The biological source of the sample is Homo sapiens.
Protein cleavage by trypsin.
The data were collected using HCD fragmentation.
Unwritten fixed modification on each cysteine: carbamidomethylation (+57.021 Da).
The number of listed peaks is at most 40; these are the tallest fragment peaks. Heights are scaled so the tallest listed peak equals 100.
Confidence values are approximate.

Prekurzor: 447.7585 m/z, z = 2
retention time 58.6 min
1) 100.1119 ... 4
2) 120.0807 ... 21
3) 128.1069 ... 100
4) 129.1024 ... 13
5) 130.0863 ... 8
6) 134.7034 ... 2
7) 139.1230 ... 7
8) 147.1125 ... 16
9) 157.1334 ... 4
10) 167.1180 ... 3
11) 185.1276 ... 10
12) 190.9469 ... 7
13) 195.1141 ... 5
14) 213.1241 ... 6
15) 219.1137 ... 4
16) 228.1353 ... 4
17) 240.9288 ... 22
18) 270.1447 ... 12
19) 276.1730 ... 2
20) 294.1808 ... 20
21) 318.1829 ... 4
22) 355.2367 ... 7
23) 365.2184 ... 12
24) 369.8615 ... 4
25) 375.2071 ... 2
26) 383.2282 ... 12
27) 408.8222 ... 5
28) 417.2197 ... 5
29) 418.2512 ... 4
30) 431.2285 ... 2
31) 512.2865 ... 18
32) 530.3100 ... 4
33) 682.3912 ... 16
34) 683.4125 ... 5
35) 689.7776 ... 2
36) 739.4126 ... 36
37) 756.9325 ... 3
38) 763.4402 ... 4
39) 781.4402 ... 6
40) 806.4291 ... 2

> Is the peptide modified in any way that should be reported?
Yes. On the peptide: acetylation on the N-terminus.

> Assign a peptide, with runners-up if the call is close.
(+42.01)-IGGIFAFK (almost certain, 99%)

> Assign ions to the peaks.
147.1125 [y1], 294.1808 [y2], 365.2184 [y3], 512.2865 [y4], 682.3912 [y6], 739.4126 [y7], 213.1241 [b2], 270.1447 [b3], 383.2282 [b4], 129.1024 [y1-H2O], 130.0863 [y1-NH3], 195.1141 [b2-H2O], 128.1069 [a1], 185.1276 [a2], 219.1137 [internal FA], 228.1353 [internal GGI], 318.1829 [internal GIF], 120.0807 [Imm-F]

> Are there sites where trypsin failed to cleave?
No missed sites.

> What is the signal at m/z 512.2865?
The peak at m/z 512.2865 is assigned to y4, which represents the last 4 residues (FAFK), charge 1+.